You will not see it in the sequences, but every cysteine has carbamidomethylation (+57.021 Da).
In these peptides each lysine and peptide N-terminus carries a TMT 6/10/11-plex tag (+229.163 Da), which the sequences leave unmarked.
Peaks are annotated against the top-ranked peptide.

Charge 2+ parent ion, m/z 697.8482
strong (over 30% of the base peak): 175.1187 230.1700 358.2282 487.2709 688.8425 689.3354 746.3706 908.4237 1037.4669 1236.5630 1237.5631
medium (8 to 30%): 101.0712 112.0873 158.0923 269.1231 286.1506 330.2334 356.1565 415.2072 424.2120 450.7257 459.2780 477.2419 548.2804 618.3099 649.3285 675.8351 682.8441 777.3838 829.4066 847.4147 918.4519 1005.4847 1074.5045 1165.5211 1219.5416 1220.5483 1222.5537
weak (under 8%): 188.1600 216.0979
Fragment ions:
- y1 +R, 175.1187
- y4 +SSQ, 477.2419
- y5 +A, 548.2804
- y6 +T, 649.3285
- y7 +Q, 777.3838
- y8 +M, 908.4237
- y9 +E, 1037.4669
- b1 +Q, 358.2282
- b2 +E, 487.2709
- b3 +M, 618.3099
- b4 +Q, 746.3706
- b5 +T, 847.4147
- b6 +A, 918.4519
- b7 +S, 1005.4847
- y1-NH3, 158.0923
- y2-NH3, 286.1506
- b5-H2O, 829.4066
- b8-H2O, 1074.5045
- a1, 330.2334
- a2, 459.2780
- precursor-H2O^2+, 688.8425
- precursor-NH3^2+, 689.3354
- internal-SQ, 216.0979
- immonium Q, 101.0712
- immonium R-NH3, 112.0873
- intact tag, 230.1700
Possible peptides:
1) QEMQTASSQR (firm, 99%)
Modifications: only the fixed ones | Calculated monoisotopic mass: 1393.6823 Da | Share of listed intensity explained: 68% | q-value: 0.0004 | Source protein: Heteroous nuclear ribonucleoprotein A3 (HNRNPA3, A0A1D5PXH1) | Species: Gallus gallus | Observed mass: 1393.682 Da | Order taken from the database: S8-Q9

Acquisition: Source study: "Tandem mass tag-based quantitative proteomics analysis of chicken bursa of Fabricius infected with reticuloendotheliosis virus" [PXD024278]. The sample comes from Gallus gallus. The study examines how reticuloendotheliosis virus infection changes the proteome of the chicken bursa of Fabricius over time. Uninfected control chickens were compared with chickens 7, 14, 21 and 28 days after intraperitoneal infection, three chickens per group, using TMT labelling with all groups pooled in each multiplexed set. Conditions of this sample: strain: specific-pathogen-free chicken; material: bursa of Fabricius; fraction: 5. Digestion was done with trypsin. Measured on Q Exactive Plus (HCD).